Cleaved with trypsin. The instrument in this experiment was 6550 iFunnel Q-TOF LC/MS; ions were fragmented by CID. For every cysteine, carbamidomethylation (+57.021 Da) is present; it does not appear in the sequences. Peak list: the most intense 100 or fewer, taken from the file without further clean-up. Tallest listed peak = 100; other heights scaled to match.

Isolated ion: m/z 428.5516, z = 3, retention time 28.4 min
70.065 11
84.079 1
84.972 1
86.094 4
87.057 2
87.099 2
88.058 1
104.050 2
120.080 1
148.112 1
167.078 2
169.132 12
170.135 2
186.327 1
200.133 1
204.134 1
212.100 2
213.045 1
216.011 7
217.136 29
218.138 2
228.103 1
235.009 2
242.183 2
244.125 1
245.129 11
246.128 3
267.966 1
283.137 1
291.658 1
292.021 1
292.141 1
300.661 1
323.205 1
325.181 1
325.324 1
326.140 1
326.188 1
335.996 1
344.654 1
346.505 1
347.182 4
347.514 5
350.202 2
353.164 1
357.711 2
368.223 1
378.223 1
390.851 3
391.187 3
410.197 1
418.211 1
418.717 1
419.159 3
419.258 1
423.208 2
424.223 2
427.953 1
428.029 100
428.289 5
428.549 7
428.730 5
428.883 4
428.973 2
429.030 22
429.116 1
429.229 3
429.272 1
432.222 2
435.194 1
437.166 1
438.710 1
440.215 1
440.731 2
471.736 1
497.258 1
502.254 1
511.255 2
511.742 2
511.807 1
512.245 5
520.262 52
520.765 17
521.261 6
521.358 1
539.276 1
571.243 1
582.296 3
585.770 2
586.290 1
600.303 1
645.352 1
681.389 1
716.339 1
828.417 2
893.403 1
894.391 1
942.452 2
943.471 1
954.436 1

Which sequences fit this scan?
#1 LMPNLDQHSTK - strong, 95%

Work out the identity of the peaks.
70.065 is imm P | 84.079 is imm K-NH3 | 86.094 is imm L/I | 104.050 is imm M | 217.136 is a2 | 218.138 is a2 isotope | 245.129 is b2 | 291.658 is y5-H2O 2+ | 292.141 is y5-NH3 2+ | 300.661 is y5 2+ | 428.549 is parent 3+ | 428.883 is parent 3+ isotope | 440.215 is PNLD internal | 471.736 is y8 2+ | 511.255 is y9-H2O 2+ | 511.742 is y9-NH3 2+ | 520.262 is y9 2+ | 520.765 is y9 2+ isotope | 582.296 is y5-H2O | 585.770 is y10 2+ | 600.303 is y5 | 828.417 is y7 | 942.452 is y8

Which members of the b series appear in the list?
b2.

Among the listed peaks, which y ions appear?
y5, y7, y8, y9 and y10.

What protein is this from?
mRNA-decapping enzyme-like protein (L484_019175, W9R4Y7, Morus notabilis), residues 7 to 17.

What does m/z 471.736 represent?
m/z 471.736 corresponds to y8 2+, i.e. the last 8 residues (NLDQHSTK), charge 2+.